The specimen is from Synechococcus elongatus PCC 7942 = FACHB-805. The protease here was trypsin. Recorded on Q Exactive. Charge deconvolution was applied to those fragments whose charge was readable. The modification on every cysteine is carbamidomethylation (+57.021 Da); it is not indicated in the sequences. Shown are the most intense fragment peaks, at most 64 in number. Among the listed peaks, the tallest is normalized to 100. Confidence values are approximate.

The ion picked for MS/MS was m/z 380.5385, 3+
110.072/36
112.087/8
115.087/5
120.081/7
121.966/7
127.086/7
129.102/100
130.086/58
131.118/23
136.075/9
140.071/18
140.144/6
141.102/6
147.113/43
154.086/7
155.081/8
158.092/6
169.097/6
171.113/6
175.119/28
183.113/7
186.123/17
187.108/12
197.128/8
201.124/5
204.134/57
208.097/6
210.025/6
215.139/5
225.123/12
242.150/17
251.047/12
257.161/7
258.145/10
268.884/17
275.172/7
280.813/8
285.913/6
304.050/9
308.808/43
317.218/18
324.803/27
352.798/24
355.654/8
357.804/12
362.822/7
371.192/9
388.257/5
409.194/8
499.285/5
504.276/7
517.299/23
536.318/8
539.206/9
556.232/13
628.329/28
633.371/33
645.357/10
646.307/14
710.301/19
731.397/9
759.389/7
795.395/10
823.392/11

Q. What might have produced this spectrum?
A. {"HRDM(ox)PGIIGK": "secure"}

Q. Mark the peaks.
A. 129.102 y1-H2O, 130.086 y1-NH3, 204.134 y2, 147.113 y1, 110.072 imm H, 710.301 b6, 317.218 y3, 186.123 y2-H2O, 646.307 b6-CH4SO, 556.232 b4, 187.108 y2-NH3, 823.392 b7, 795.395 a7, 731.397 y7, 539.206 b4-NH3, 409.194 b3, 355.654 b6(2+), 112.087 imm R-NH3, 759.389 b7-CH4SO

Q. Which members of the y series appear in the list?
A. y1, y2, y3 and y7.

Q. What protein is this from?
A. D-3-phosphoglycerate dehydrogenase (Synpcc7942_1501, Q31N38), residues 479 to 488.

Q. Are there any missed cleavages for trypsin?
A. The peptide has 1, after R2.